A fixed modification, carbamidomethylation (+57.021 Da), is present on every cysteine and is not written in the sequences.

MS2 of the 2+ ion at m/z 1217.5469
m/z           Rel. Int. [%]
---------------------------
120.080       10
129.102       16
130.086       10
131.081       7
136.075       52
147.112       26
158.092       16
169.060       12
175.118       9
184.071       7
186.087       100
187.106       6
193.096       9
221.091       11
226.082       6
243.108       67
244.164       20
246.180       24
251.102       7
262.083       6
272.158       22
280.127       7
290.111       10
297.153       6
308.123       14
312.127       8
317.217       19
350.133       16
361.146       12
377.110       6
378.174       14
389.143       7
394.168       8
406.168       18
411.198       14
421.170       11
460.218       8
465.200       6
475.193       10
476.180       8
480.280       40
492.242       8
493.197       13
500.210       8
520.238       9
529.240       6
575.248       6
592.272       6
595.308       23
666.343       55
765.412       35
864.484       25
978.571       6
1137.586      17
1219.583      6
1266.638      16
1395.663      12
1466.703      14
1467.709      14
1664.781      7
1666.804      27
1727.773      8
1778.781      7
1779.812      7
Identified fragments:
186.087,b2
243.108,b3
666.343,y6
136.075,Imm-Y
480.280,y4
765.412,y7
147.112,y1
864.484,y8
246.180,y2
595.308,y5
317.217,y3
406.168,b4
1137.586,y10
350.133,int ADY
129.102,y1-18
158.092,a2
1266.638,y11
1467.709,y13 iso1
378.174,a4
308.123,int GYS
1466.703,y13
493.197,b5
1395.663,y12
169.060,b2-17
421.170,int ADYA
221.091,int GY
290.111,int GYS-18
130.086,y1-17
475.193,b5-18
193.096,int GY-28
476.180,b5-17
1727.773,y16
389.143,b4-17
251.102,int YS
592.272,b6
377.110,int DGGM[Oxidation]
187.106,int SV
226.082,b3-17
575.248,b6-17
262.083,int GGM[Oxidation]
Candidates:
1) NAGYSVDGGM[Oxidation]AEECIVVADYAVK: 99%
Mods: oxidation on M10; Molecular formula: C103H160N26O38S2; Calculated mass: 2433.0828 Da; Matched intensity: 77%; Cleavages seen: 18 of 22; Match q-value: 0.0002; Measured neutral mass: 2433.079 Da

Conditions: Proteolysis: trypsin. Fragment spectra were generated by HCD and measured on Q Exactive HF.